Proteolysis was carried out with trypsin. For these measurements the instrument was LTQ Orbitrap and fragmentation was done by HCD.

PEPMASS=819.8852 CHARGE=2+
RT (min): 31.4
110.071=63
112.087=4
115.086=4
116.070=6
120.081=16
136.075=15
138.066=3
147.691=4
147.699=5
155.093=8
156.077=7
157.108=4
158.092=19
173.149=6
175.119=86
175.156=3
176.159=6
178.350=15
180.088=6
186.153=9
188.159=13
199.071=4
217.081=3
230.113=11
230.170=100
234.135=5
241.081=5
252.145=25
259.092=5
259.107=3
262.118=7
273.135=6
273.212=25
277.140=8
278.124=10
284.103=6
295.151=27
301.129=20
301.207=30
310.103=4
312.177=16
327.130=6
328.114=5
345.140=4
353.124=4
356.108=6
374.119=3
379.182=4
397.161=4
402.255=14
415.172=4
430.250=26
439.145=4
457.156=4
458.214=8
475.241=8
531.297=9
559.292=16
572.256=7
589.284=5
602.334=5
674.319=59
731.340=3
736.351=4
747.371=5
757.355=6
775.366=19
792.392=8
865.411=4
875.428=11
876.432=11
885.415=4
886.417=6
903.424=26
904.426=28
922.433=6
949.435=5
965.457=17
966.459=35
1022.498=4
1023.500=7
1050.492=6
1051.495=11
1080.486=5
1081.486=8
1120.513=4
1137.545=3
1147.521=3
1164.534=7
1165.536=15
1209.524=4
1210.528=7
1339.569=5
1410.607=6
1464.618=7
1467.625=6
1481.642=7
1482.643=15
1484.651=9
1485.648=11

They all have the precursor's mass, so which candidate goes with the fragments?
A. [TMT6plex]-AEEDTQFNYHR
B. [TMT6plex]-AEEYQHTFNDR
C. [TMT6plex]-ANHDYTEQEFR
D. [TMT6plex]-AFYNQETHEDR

A = [TMT6plex]-AEEDTQFNYHR.

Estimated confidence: 99%
Peaks accounted for: 230.170 intact tag, 175.119 y1, 110.071 Imm-H, 674.319 b4, 301.207 b1, 904.426 b6 iso1, 295.151 y2-17, 430.250 b2, 903.424 b6, 273.212 a1, 301.129 internal-YH, 775.366 b5, 158.092 y1-17, 965.457 y7, 120.081 Imm-F, 312.177 y2, 559.292 b3, 136.075 Imm-Y, 402.255 a2, 230.113 internal-TQ, 876.432 a6 iso1, 875.428 a6, 531.297 a3, 475.241 y3, 458.214 y3-17, 1164.534 b8, 262.118 internal-FN, 572.256 y4-17, 757.355 b5-18, 273.135 internal-YH-28, 1050.492 b7, 327.130 internal-DTQ-18, 356.108 internal-EED-18, 747.371 a5, 241.081 internal-EE-18, 589.284 y4, 1080.486 y8, 259.092 internal-EE, 885.415 b6-18, 736.351 y5, 157.108 y1-18, 1022.498 a7, 415.172 internal-NYH, 199.071 internal-DT-18, 345.140 internal-DTQ, 112.087 Imm-R-17, 1209.524 y9, 374.119 internal-EED, 217.081 internal-DT